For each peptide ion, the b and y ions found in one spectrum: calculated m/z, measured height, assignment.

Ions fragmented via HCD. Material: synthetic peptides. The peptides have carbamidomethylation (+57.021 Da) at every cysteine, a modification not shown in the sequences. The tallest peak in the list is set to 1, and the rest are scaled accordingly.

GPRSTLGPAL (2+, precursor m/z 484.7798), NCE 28
{132.102, 0.160} = y1
{155.081, 0.060} = b2
{203.139, 0.040} = y2
{300.192, 0.250} = y3
{311.183, 0.020} = b3
{335.188, 0.040} = b7^2
{357.213, 0.130} = y4
{383.714, 0.350} = b8^2
{419.233, 0.360} = b9^2
{470.297, 0.020} = y5
{499.262, 0.060} = b5
{612.346, 0.360} = b6
{669.368, 1.000} = b7
{837.458, 0.430} = b9

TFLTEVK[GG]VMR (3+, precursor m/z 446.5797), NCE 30
{175.119, 0.580} = y1
{203.118, 0.080} = y3^2
{249.123, 0.790} = b2
{306.159, 0.530} = y2
{324.187, 0.180} = y4^2
{362.207, 0.170} = b3
{373.721, 0.270} = y5^2
{405.228, 1.000} = y3
{438.242, 0.080} = y6^2
{463.255, 0.080} = b4
{488.766, 0.360} = y7^2
{516.790, 0.160} = b8^2
{545.308, 0.170} = y8^2
{647.366, 0.910} = y4
{746.434, 0.670} = y5
{875.477, 0.750} = y6
{976.524, 0.600} = y7

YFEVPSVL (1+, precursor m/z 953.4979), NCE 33
{231.170, 0.230} = y2
{311.139, 0.850} = b2
{318.202, 0.070} = y3
{415.255, 1.000} = y4
{440.182, 0.960} = b3
{514.324, 0.070} = y5
{539.250, 0.100} = b4
{723.335, 0.040} = b6

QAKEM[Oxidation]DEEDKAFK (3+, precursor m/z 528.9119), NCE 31
{147.113, 1.000} = y1
{200.103, 0.150} = b2
{247.160, 0.260} = y4^2
{294.181, 0.520} = y2
{302.642, 0.200} = b5^2
{304.674, 0.230} = y5^2
{328.198, 0.170} = b3
{365.218, 0.540} = y3
{369.195, 0.140} = y6^2
{433.716, 0.440} = y7^2
{457.241, 0.470} = b4
{493.313, 0.380} = y4
{564.747, 0.280} = y9^2
{604.276, 0.270} = b5
{608.340, 0.780} = y5
{629.269, 0.330} = y10^2
{719.303, 0.790} = b6
{719.811, 0.970} = b12^2
{737.383, 0.940} = y6
{848.345, 0.240} = b7
{866.425, 0.250} = y7
{977.388, 0.130} = b8
{981.452, 0.360} = y8
{1092.415, 0.220} = b9